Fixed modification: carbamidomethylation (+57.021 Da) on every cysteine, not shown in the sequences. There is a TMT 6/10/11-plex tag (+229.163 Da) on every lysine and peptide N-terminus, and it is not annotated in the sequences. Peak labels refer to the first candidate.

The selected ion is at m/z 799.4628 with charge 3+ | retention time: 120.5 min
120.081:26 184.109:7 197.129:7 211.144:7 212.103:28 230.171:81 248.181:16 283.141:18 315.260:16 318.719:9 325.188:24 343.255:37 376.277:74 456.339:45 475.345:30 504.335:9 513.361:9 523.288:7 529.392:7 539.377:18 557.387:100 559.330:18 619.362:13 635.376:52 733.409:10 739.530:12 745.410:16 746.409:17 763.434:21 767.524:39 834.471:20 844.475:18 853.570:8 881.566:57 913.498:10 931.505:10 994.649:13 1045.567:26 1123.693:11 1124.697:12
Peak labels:
int PN-CO	184.109
int PL	211.144
int PN	212.103
tag ion	230.171
int PNA	283.141
a1	315.260
int PLN	325.188
b1	343.255
y1	376.277
b2	456.339
y2	475.345
y7++	523.288
a3	529.392
b3-H2O	539.377
b3	557.387
y3	635.376
a5	739.530
y4-NH3	746.409
y4	763.434
b5	767.524
y5	834.471
a6	853.570
b6	881.566
b7	994.649
y7	1045.567
b8	1123.693
b8 M+1	1124.697
Peptide call: LLTPLNLEIDPNAQCVK (confident, 99%)
Mods: only the fixed ones | Calculated mass: 2395.3551 Da | Error: +4.8 ppm | Matched intensity: 82% | Bonds covered: 13 of 16 | Precursor neutral mass: 2395.367 Da

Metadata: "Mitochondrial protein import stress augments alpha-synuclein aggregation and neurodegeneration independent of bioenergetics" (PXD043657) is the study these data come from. Sample: Mus musculus. Recorded for this sample: material: spinal cord, Triton X-100 insoluble fraction; extract: 0.5% Triton X-100 insoluble fraction. The proteins underwent trypsin digestion. Acquired on Orbitrap Fusion Lumos.